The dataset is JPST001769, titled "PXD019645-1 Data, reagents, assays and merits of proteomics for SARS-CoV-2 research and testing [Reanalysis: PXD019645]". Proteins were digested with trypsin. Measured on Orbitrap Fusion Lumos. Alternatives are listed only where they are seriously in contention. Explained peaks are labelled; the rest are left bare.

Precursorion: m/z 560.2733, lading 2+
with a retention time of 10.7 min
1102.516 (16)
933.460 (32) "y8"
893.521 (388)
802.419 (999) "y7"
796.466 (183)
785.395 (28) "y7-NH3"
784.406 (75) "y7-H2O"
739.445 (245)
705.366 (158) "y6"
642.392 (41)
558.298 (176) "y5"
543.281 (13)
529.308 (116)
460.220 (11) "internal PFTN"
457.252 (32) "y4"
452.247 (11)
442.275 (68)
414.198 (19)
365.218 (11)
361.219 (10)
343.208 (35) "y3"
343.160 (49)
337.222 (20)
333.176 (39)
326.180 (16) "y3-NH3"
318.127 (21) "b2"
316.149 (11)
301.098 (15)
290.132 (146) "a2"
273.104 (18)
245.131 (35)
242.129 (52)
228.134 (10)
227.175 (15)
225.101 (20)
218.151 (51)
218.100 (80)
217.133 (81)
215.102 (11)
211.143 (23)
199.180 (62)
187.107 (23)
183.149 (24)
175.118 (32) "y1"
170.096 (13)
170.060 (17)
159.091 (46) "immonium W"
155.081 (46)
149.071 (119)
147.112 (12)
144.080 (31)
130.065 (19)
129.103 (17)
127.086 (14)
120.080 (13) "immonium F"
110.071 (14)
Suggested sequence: WMPFTNPAR, probability 99%
Formula: C52H74N14O12S | Explained intensity: 47% | Bonds covered: 7 of 8 | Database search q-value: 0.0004 | Measured neutral mass: 1118.532 Da